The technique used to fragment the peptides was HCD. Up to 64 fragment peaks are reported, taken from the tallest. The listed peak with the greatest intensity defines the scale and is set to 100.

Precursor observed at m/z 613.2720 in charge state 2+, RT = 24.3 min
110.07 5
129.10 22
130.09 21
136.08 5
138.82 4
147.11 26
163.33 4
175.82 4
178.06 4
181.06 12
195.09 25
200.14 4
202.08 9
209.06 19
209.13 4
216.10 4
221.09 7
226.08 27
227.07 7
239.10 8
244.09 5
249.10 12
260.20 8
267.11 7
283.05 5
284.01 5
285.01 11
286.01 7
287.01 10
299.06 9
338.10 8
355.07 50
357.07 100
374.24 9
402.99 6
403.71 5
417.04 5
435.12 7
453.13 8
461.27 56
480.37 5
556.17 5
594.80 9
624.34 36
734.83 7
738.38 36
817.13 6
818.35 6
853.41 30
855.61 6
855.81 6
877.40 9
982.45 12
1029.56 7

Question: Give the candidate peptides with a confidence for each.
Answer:
- ENEDNYSNIK (99%)

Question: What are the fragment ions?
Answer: {"147.11": "y1 +K", "260.20": "y2 +I", "374.24": "y3 +N", "461.27": "y4 +S", "624.34": "y5 +Y", "738.38": "y6 +N", "853.41": "y7 +D", "982.45": "y8 +E", "244.09": "b2 +EN", "129.10": "y1-H2O", "130.09": "y1-NH3", "226.08": "b2-H2O", "227.07": "b2-NH3", "216.10": "a2", "136.08": "immonium Y"}